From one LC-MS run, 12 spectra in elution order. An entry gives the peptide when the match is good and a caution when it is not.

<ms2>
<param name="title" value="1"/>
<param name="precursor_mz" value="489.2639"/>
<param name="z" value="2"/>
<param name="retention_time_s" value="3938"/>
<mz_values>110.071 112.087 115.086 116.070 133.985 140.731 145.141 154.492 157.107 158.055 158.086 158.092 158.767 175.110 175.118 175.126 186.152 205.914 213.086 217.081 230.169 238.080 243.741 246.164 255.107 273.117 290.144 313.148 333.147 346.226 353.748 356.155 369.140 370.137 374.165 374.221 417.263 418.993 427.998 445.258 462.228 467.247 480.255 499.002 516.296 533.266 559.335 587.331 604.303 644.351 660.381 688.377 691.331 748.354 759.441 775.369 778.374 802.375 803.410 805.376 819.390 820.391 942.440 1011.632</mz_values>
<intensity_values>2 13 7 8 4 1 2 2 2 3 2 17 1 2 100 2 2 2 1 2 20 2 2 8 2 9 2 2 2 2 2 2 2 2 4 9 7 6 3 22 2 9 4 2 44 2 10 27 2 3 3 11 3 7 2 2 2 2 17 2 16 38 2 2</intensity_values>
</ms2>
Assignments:
175.118 → y1 +R
290.144 → y2 +D
462.228 → y4 +AT
533.266 → y5 +A
604.303 → y6 +A
691.331 → y7 +S
374.221 → b2 +[TMT6plex]-GS
445.258 → b3 +A
516.296 → b4 +A
587.331 → b5 +A
688.377 → b6 +T
803.410 → b7 +D
157.107 → y1-H2O
158.092 → y1-NH3
273.117 → y2-NH3
374.165 → y3-NH3
346.226 → a2
417.263 → a3
559.335 → a5
660.381 → a6
480.255 → precursor-H2O²⁺
217.081 → internal TD
112.087 → immonium R-NH3
230.169 → whole tag
Top hit: [TMT6plex]-GSAAATDR
Confidence: strong
Calculated monoisotopic mass: 976.5141 Da | Matched intensity: 67%

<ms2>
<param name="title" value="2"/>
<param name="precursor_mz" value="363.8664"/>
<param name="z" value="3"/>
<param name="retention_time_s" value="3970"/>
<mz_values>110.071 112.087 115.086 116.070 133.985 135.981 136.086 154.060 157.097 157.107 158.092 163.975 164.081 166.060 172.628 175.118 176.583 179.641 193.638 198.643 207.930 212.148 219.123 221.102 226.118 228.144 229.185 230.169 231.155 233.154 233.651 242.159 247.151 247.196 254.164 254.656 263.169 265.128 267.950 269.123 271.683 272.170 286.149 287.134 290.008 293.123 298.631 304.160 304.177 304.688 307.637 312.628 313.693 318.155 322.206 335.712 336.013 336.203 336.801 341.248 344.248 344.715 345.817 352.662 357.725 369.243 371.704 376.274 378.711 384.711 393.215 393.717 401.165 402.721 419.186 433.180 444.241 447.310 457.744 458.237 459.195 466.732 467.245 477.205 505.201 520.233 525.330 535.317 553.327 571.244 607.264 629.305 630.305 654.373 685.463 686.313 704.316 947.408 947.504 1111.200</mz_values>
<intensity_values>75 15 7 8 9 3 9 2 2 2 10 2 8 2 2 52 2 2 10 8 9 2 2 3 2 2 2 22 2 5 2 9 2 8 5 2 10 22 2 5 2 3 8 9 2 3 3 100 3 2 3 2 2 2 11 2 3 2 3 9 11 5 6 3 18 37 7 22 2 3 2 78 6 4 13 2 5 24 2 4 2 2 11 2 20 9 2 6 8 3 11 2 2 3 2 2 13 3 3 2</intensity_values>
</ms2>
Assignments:
175.118 → y1 +R
304.160 → y2 +E
419.186 → y3 +D
520.233 → y4 +T
607.264 → y5 +S
704.316 → y6 +P
352.662 → y6²⁺
193.638 → b1²⁺ +[TMT6plex]-R
336.203 → b4²⁺ +PST
393.717 → b5²⁺ +D
458.237 → b6²⁺ +E
157.107 → y1-H2O
158.092 → y1-NH3
286.149 → y2-H2O
287.134 → y2-NH3
686.313 → y6-H2O
233.651 → b2-NH3²⁺
553.327 → b3-NH3
654.373 → b4-NH3
384.711 → b5-H2O²⁺
401.165 → internal PSTD
112.087 → immonium R-NH3
230.169 → whole tag
Top hit: [TMT6plex]-RPSTDER
Confidence: very strong
Calculated monoisotopic mass: 1088.5777 Da | Matched intensity: 43%

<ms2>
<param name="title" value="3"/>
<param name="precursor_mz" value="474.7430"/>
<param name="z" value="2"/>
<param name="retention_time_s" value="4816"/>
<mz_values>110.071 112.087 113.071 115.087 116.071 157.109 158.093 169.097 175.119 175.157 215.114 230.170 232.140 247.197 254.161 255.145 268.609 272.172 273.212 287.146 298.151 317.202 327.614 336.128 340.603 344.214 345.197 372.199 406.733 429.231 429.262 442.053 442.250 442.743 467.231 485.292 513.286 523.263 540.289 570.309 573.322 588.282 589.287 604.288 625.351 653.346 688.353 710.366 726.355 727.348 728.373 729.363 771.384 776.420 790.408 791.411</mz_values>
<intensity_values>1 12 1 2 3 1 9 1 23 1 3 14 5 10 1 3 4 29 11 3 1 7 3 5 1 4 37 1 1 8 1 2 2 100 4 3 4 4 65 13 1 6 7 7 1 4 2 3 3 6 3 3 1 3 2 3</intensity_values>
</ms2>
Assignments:
175.119 → y1 +R
232.140 → y2 +G
604.288 → y6
345.197 → b1 +[TMT6plex]-D
442.250 → b2 +P
513.286 → b3 +A
570.309 → b4 +G
157.109 → y1-H2O
158.093 → y1-NH3
215.114 → y2-NH3
372.199 → y4-CH4SO
540.289 → y6-CH4SO
653.346 → b5-CH4SO
710.366 → b6-CH4SO
317.202 → a1
485.292 → a3
442.743 → precursor-CH4SO²⁺
112.087 → immonium R-NH3
230.170 → whole tag
Top hit: [TMT6plex]-DPAGM[Oxidation]GR
Confidence: strong
Calculated monoisotopic mass: 947.4698 Da | Matched intensity: 68%

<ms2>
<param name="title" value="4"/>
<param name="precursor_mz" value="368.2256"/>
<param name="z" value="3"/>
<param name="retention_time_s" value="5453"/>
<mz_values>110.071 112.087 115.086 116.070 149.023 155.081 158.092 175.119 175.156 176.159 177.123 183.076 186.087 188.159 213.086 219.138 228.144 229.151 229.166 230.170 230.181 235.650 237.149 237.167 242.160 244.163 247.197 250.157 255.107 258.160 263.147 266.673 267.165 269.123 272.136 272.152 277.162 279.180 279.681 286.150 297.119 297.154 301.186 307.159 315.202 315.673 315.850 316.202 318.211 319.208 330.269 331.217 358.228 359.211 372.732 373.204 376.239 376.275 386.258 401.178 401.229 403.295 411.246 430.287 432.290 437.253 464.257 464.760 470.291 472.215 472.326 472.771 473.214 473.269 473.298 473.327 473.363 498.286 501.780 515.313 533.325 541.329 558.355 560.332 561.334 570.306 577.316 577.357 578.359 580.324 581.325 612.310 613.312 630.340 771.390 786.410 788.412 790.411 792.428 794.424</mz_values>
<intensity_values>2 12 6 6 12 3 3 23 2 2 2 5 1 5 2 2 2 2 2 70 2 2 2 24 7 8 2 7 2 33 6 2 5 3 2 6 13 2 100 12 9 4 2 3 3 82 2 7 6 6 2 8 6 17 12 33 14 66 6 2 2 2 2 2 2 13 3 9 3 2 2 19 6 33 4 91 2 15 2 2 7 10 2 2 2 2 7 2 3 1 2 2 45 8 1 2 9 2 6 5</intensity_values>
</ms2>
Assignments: none
Top hit: no reliable match

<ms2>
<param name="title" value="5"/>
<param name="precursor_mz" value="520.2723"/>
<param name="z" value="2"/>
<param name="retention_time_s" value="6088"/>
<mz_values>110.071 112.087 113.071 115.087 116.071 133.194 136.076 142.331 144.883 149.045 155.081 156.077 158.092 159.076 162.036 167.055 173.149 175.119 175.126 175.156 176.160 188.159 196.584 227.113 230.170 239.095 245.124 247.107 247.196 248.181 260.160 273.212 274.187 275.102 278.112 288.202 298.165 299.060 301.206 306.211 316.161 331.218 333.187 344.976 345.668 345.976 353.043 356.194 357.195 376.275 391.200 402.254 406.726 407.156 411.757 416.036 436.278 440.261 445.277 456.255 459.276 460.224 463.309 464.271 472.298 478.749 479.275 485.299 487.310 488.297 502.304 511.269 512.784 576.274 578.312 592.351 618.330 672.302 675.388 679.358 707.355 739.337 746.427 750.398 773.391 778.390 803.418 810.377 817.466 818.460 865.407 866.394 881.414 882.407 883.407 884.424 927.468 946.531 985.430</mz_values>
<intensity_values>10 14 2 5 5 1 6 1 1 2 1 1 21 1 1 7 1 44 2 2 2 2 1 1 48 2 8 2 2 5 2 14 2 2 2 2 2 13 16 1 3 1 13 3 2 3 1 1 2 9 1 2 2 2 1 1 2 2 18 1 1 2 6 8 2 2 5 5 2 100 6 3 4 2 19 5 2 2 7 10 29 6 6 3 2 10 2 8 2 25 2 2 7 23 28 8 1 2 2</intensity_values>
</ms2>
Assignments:
175.119 → y1 +R
333.187 → y3 +AS
576.274 → y5 +NE
739.337 → y6 +Y
301.206 → b1 +[TMT6plex]-A
464.271 → b2 +Y
578.312 → b3 +N
707.355 → b4 +E
778.390 → b5 +A
158.092 → y1-NH3
245.124 → y2-NH3
316.161 → y3-NH3
273.212 → a1
436.278 → a2
679.358 → a4
750.398 → a5
511.269 → precursor-H2O²⁺
407.156 → internal YNE
112.087 → immonium R-NH3
136.076 → immonium Y
230.170 → whole tag
Top hit: [TMT6plex]-AYNEASR
Confidence: moderate

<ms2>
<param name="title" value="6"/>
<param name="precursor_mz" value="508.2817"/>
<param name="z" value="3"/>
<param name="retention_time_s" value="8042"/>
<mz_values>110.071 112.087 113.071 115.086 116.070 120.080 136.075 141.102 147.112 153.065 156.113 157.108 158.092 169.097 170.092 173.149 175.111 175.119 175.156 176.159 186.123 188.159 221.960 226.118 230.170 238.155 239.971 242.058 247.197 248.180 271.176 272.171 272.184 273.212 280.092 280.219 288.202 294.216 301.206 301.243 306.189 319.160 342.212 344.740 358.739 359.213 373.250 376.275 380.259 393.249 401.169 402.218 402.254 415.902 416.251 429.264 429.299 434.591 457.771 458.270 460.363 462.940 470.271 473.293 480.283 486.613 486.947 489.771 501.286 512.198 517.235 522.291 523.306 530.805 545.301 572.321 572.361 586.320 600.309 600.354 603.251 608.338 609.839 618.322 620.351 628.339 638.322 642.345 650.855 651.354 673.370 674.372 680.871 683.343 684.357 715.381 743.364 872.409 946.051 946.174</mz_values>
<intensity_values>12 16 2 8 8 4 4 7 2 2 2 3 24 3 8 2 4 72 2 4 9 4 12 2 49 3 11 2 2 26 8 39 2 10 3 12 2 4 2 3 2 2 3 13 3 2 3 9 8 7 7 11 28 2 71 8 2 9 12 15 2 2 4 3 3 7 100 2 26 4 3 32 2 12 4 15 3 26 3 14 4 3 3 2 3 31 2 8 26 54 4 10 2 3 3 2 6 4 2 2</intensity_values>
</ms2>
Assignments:
175.119 → y1 +R
288.202 → y2 +L
545.301 → y4 +EQ
294.216 → b1²⁺ +[TMT6plex]-K[TMT6plex]
358.739 → b2²⁺ +E
416.251 → b3²⁺ +D
489.771 → b4²⁺ +M[Oxidation]
618.322 → b6²⁺ +EQ
157.108 → y1-H2O
158.092 → y1-NH3
271.176 → y2-NH3
628.339 → y5-CH4SO
743.364 → y6-CH4SO
872.409 → y7-CH4SO
486.947 → precursor-CH4SO³⁺
112.087 → immonium R-NH3
230.170 → whole tag
Top hit: [TMT6plex]-K[TMT6plex]EDM[Oxidation]EQLR
Confidence: moderate

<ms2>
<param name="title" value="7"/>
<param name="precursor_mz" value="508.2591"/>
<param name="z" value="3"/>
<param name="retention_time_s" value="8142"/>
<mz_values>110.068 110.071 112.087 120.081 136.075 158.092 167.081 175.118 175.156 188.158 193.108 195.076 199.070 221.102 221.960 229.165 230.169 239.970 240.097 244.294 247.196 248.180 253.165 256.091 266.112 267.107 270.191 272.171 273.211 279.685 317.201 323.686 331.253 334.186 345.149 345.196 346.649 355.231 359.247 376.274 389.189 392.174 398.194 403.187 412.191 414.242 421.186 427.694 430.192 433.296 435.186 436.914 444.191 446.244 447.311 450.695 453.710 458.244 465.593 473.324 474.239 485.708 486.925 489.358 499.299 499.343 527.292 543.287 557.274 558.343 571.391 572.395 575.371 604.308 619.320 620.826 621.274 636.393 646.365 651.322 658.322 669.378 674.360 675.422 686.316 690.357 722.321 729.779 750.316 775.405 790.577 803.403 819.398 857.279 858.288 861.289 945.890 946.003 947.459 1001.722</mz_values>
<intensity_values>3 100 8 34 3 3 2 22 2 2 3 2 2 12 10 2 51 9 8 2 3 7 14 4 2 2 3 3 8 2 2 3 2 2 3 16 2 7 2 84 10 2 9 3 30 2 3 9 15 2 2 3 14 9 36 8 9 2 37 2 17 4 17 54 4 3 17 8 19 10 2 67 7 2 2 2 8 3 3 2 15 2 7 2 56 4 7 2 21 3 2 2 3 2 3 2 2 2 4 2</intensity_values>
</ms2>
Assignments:
376.274 → y1 +K[TMT6plex]
489.358 → y2 +L
636.393 → y3 +M[Oxidation]
345.196 → b1 +[TMT6plex]-D
474.239 → b2 +E
621.274 → b3 +M[Oxidation]
750.316 → b4 +E
444.191 → b5²⁺ +H
359.247 → y1-NH3
572.395 → y3-CH4SO
557.274 → b3-CH4SO
686.316 → b4-CH4SO
435.186 → b5-H2O²⁺
317.201 → a1
446.244 → a2
722.321 → a4
486.925 → precursor-CH4SO³⁺
110.071 → immonium H
230.169 → whole tag
Top hit: [TMT6plex]-DEM[Oxidation]EHM[Oxidation]LK[TMT6plex]
Confidence: strong
Calculated monoisotopic mass: 1521.7573 Da | Matched intensity: 52%

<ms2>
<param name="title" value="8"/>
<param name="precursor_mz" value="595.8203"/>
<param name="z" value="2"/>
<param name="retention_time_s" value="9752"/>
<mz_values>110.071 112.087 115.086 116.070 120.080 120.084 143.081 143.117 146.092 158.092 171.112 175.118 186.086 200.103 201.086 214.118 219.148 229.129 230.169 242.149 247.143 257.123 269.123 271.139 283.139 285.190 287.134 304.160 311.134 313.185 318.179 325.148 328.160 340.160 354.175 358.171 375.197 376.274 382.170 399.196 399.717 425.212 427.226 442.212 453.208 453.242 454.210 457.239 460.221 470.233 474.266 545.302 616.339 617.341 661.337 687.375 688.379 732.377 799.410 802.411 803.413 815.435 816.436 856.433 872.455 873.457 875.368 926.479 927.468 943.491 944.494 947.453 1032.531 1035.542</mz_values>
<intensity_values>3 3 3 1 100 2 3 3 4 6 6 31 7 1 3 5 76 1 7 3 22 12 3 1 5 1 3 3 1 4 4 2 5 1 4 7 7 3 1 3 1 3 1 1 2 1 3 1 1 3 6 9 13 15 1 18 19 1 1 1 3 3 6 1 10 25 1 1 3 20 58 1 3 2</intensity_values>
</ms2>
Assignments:
175.118 → y1 +R
304.160 → y2 +E
375.197 → y3 +A
617.341 → b4
688.379 → b5 +A
816.436 → b6 +Q
158.092 → y1-NH3
287.134 → y2-NH3
358.171 → y3-NH3
799.410 → b6-NH3
112.087 → immonium R-NH3
230.169 → whole tag
Top hit: [TMT6plex]-QTASAQAER
Confidence: strong
Calculated monoisotopic mass: 1189.6254 Da | Matched intensity: 18%

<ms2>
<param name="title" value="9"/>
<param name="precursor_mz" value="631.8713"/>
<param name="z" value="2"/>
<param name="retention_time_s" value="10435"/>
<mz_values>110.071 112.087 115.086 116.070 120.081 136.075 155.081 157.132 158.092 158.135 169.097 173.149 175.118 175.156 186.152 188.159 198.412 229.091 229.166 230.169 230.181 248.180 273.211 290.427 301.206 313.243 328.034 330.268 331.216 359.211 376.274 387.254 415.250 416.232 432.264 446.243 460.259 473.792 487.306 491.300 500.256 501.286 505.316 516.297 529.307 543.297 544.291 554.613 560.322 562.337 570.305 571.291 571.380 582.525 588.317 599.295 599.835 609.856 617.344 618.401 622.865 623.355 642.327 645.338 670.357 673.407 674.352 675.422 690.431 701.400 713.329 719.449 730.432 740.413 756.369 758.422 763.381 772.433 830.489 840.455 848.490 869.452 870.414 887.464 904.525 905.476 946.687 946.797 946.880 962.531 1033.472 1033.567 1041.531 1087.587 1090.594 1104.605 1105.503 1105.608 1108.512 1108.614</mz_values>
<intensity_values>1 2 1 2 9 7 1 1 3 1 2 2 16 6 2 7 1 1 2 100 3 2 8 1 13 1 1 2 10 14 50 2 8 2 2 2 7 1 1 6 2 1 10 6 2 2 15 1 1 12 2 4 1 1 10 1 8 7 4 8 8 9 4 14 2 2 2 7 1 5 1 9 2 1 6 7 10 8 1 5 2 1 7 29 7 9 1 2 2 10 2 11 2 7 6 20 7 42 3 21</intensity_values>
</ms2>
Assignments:
376.274 → y1 +K[TMT6plex]
505.316 → y2 +E
618.401 → y3 +L
719.449 → y4 +T
848.490 → y5 +E
962.531 → y6 +N
301.206 → b1 +[TMT6plex]-A
415.250 → b2 +N
544.291 → b3 +E
645.338 → b4 +T
758.422 → b5 +L
887.464 → b6 +E
487.306 → y2-H2O
416.232 → y5-NH3²⁺
740.413 → b5-H2O
869.452 → b6-H2O
273.211 → a1
387.254 → a2
516.297 → a3
617.344 → a4
730.432 → a5
622.865 → precursor-H2O²⁺
623.355 → precursor-NH3²⁺
230.169 → whole tag
Top hit: [TMT6plex]-ANETLEK[TMT6plex]
Confidence: strong
Calculated monoisotopic mass: 1261.7284 Da | Matched intensity: 45%

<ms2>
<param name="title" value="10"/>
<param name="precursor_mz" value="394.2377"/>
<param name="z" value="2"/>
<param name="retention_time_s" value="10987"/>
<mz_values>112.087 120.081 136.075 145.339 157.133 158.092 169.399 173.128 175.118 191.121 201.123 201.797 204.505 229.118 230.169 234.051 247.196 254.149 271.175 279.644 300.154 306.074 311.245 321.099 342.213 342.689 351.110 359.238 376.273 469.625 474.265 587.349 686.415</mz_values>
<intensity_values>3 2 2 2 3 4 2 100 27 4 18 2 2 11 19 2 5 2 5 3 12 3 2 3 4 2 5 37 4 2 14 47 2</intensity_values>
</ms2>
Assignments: none
Top hit: unassigned

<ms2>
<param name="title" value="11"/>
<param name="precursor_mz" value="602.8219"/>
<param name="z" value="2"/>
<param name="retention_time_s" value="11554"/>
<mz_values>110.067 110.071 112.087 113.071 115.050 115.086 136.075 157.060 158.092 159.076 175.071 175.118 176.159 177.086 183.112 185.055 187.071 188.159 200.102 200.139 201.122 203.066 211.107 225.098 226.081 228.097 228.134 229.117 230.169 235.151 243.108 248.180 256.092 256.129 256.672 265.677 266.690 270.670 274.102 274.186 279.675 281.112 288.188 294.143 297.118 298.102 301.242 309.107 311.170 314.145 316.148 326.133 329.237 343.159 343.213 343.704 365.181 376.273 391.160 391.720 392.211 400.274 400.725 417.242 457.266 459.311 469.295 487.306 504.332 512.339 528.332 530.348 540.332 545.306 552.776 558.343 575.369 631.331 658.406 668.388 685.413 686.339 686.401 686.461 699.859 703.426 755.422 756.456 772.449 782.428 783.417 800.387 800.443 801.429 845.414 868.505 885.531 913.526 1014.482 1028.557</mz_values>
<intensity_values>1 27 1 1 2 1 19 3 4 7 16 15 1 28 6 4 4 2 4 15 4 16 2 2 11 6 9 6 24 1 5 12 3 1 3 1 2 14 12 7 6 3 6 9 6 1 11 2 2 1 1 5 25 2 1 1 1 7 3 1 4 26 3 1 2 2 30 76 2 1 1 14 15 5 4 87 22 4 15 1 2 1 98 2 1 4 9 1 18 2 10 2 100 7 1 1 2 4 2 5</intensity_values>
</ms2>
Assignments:
177.086 → y2 +SA
329.237 → b1 +[TMT6plex]-V
400.274 → b2 +A
487.306 → b3 +S
558.343 → b4 +A
686.401 → b5 +Q
800.443 → b6 +N
913.526 → b7 +I
1028.557 → b8 +D
159.076 → y2-H2O
274.102 → y3-H2O
469.295 → b3-H2O
540.332 → b4-H2O
668.388 → b5-H2O
782.428 → b6-H2O
783.417 → b6-NH3
301.242 → a1
459.311 → a3
530.348 → a4
658.406 → a5
772.449 → a6
885.531 → a7
175.071 → internal DS-CO
185.055 → internal DS-H2O
200.102 → internal AQ
200.139 → internal NI-CO
201.122 → internal ID-CO
203.066 → internal DS
228.134 → internal NI
229.117 → internal ID
243.108 → internal QN
314.145 → internal AQN
316.148 → internal IDS
343.159 → internal NID
230.169 → whole tag
Top hit: [TMT6plex]-VASAQNIDSA
Confidence: very strong
Calculated monoisotopic mass: 1203.6298 Da | Matched intensity: 71%

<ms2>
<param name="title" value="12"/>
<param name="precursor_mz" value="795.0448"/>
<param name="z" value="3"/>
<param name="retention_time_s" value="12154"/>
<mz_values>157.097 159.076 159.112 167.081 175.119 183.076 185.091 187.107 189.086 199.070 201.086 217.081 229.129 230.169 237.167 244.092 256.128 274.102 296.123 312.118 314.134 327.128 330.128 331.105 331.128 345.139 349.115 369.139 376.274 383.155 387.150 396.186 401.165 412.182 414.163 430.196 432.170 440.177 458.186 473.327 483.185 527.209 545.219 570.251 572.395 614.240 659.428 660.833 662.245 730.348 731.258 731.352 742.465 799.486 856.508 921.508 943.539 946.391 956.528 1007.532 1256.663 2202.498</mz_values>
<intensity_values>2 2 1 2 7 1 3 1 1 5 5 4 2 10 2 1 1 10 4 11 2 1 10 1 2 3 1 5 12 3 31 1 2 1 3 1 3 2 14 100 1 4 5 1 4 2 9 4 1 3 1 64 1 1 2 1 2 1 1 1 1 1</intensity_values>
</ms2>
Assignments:
376.274 → y1 +K[TMT6plex]
473.327 → y2 +P
237.167 → y2²⁺
572.395 → y3 +V
659.428 → y4 +S
1007.532 → y8
660.833 → y11²⁺ +PSE
201.086 → b2 +[Acetyl]-AS
330.128 → b3 +E
387.150 → b4 +G
458.186 → b5 +A
545.219 → b6 +S
742.465 → y5-CH4SO
799.486 → y6-CH4SO
856.508 → y7-CH4SO
943.539 → y8-CH4SO
1256.663 → y11-CH4SO
731.352 → y13-NH3²⁺
183.076 → b2-H2O
312.118 → b3-H2O
369.139 → b4-H2O
440.177 → b5-H2O
527.209 → b6-H2O
614.240 → b7-H2O
157.097 → internal SP-CO
159.076 → internal AS
159.112 → internal SV-CO
167.081 → internal SP-H2O
185.091 → internal SP
187.107 → internal SV
189.086 → internal SE-CO
199.070 → internal SE-H2O
217.081 → internal SE
256.128 → internal ASP
274.102 → internal SEG
296.123 → internal PSE-H2O
314.134 → internal PSE
345.139 → internal SEGA
349.115 → internal SGGM[Oxidation]
401.165 → internal SPSE
230.169 → whole tag
Top hit: [Acetyl]-ASEGASSSSVASPSESGGM[Oxidation]SVPK[TMT6plex]
Confidence: very strong
Calculated monoisotopic mass: 2382.1060 Da | Matched intensity: 90%

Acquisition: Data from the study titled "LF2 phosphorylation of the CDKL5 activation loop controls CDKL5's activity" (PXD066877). Material from Chlamydomonas reinhardtii was analysed. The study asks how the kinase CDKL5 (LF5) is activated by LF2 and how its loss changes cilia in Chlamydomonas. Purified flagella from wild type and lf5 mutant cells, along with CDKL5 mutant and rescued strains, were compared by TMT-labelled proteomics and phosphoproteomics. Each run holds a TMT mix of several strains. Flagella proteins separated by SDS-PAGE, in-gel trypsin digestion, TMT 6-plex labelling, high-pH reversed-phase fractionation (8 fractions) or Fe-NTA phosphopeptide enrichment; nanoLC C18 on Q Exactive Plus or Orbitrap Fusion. Conditions of this sample: method: TMT 6-plex, Q Exactive Plus. Peptides were produced with trypsin as the protease. Frag. method: HCD.